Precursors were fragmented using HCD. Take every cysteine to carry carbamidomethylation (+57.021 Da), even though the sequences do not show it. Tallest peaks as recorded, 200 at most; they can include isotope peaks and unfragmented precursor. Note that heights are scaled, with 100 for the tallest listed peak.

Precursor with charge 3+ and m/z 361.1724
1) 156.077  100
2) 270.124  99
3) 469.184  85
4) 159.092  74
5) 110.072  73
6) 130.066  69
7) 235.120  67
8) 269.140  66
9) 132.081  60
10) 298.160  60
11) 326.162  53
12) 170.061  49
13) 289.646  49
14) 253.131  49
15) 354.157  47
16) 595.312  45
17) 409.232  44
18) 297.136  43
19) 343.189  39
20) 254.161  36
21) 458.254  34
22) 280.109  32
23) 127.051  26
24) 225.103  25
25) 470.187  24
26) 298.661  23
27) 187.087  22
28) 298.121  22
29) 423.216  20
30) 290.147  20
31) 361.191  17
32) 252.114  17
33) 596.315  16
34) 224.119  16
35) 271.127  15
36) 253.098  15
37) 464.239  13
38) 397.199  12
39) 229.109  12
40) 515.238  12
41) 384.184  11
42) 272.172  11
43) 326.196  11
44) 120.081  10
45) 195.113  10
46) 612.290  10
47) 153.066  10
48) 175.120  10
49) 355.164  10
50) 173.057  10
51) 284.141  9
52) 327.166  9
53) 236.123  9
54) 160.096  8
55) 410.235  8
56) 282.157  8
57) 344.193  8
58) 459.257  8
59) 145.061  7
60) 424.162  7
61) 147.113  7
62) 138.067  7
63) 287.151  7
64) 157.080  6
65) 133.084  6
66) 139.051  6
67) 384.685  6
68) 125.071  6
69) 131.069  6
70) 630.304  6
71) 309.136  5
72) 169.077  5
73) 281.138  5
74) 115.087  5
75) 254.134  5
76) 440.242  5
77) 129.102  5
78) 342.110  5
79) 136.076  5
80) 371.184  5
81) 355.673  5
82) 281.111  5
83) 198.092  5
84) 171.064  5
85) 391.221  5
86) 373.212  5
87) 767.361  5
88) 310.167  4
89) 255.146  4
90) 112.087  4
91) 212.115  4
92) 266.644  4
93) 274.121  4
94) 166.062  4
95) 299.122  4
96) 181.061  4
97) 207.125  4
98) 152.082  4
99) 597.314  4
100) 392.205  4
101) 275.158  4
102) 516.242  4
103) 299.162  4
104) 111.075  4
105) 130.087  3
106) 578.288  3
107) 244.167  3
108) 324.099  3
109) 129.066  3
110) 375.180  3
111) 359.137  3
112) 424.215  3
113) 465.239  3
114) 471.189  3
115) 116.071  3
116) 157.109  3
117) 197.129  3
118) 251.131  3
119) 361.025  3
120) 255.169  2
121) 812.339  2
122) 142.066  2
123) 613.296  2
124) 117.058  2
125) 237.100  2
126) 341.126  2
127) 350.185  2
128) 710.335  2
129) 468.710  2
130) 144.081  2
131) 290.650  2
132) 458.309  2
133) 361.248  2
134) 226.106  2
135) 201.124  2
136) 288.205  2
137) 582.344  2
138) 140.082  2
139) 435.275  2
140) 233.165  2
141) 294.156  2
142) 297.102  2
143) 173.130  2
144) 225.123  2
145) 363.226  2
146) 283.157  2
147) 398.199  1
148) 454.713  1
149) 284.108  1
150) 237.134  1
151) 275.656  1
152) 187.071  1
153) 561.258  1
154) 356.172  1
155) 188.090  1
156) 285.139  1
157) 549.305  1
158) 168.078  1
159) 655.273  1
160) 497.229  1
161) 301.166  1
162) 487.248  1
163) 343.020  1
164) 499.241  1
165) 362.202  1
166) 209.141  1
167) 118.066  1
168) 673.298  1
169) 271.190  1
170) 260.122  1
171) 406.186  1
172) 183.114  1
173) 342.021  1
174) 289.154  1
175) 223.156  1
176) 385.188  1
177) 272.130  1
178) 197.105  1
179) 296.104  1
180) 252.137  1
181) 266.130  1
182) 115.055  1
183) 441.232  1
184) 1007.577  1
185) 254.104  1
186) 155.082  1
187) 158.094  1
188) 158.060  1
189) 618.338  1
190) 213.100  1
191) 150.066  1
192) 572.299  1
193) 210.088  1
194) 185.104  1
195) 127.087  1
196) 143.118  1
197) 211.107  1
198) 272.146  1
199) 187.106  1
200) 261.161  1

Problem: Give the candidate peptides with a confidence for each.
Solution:
1. QWGDWRPH (prob. 0.99)

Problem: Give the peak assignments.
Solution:
- immonium H, 110.072
- immonium H+i, 111.075
- immonium R-NH3, 112.087
- y1-H2O, 138.067
- internal GD-CO, 145.061
- y1, 156.077
- y1+i, 157.080
- immonium W, 159.092
- immonium W+i, 160.096
- internal GD, 173.057
- y2-H2O, 235.120
- y2-H2O+i, 236.123
- y2, 253.131
- y2+i, 254.134
- internal RP, 254.161
- a2, 287.151
- y4-NH3²⁺, 289.646
- y4-NH3²⁺+i, 290.147
- y4-NH3²⁺+2i, 290.650
- b2-H2O, 297.136
- b2-NH3, 298.121
- y4²⁺, 298.160
- y4²⁺+i, 298.661
- b2-NH3+i, 299.122
- y4²⁺+2i, 299.162
- internal WR, 343.189
- internal WR+i, 344.193
- b3-H2O, 354.157
- b3-H2O+i, 355.164
- y5²⁺, 355.673
- y5²⁺+i, 356.172
- internal WGD, 359.137
- y6-H2O²⁺, 375.180
- y6²⁺, 384.184
- y6²⁺+i, 384.685
- y6²⁺+2i, 385.188
- y3-H2O, 391.221
- y3-NH3, 392.205
- b6-H2O²⁺, 406.186
- y3, 409.232
- y3+i, 410.235
- internal WRP, 440.242
- b7-H2O²⁺, 454.713
- y7-NH3²⁺, 468.710
- b4-H2O, 469.184
- b4-H2O+i, 470.187
- b4-H2O+2i, 471.189
- internal GDWR, 515.238
- internal GDWR+i, 516.242
- y4-NH3, 578.288
- y4, 595.312
- y4+i, 596.315
- y4+2i, 597.314
- y5, 710.335
- y6, 767.361

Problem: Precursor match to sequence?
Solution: The calculated value is m/z 361.1703, and the resulting error is +5.9 ppm.

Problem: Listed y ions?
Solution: y1, y2, y3, y4, y5 and y6.

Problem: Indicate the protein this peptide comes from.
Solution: Protein transport protein Sec16B (SEC16B, Q96JE7), residues 521 to 528.

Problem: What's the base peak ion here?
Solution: That's y1 at m/z 156.077, in other words the last residue (H), charge 1+.